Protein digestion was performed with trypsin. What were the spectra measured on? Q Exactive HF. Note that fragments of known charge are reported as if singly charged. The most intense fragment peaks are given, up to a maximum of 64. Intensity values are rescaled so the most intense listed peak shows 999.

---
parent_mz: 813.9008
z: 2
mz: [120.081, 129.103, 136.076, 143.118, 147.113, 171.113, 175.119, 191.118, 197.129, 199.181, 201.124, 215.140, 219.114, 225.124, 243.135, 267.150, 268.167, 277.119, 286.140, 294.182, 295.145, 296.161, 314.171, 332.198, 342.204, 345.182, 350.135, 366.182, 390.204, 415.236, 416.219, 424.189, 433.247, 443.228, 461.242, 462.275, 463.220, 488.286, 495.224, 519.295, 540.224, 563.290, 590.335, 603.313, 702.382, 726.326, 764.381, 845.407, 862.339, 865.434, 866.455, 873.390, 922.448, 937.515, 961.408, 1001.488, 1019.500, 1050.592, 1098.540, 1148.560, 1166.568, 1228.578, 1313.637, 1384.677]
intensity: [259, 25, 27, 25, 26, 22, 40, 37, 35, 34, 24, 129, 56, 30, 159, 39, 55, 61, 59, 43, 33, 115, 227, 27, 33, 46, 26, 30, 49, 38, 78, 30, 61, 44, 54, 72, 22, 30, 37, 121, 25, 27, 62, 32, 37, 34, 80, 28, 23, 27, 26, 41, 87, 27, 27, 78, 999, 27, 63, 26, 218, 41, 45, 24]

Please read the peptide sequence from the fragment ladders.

At charge 2+, a precursor m/z of 813.9008 gives a neutral mass of 1625.787 Da.

y series, read from the C-terminus, beginning at water plus a proton (19.018):
y1 147.113: +128.095 = K
y2 294.182: +147.069 = F
y4 462.275: +168.093 = a gap that fits A + P (order open)
y5 519.295: +57.020 = G
y6 590.335: +71.040 = A
y? 764.381: +174.046 = a gap consistent with S + S
y? 865.434: +101.053 = T
y? 922.448: +57.014 = G
y? 1019.500: +97.052 = P
y? 1166.568: +147.068 = F
y? 1313.637: +147.069 = F
y? 1384.677: +71.040 = A
What is left from the last y ion to MH+: 242.12 = a gap that fits E + L/I, or N + Q (order open)

b ions, from the N-terminus, starting at a proton (1.007):
b2 243.135: +242.128 = a gap that fits E + L/I, or K + N (order open)
b3 314.171: +71.036 = A
b4 461.242: +147.071 = F

Putting the steps together: <242.128>AFFPGT<174.046>AG<168.093>FK. This is not a full sequence.

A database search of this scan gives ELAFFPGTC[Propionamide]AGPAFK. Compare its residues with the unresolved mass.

242.128 = EL (calculated 242.127)
174.046 = C[Propionamide] (calculated 174.046)
168.093 = PA (calculated 168.090)
Calculated mass 1625.791 Da; observed 1625.787 Da.

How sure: fairly confident, 90%
Identified fragments: 120.081 Imm-F | 129.103 y1-H2O | 147.113 y1 | 191.118 int AF-CO | 215.140 a2 | 219.114 int AF | 225.124 b2-H2O | 243.135 b2 | 267.150 int FF-CO | 294.182 y2 | 295.145 int FF | 296.161 b3-H2O | 314.171 b3 | 332.198 int LAF | 366.182 int AFF | 433.247 a4 | 443.228 b4-H2O | 461.242 b4 | 462.275 y4 | 519.295 y5 | 590.335 y6 | 764.381 y7 | 865.434 y8 | 922.448 y9 | 1001.488 y10-H2O | 1019.500 y10 | 1148.560 y11-H2O | 1166.568 y11 | 1313.637 y12 | 1384.677 y13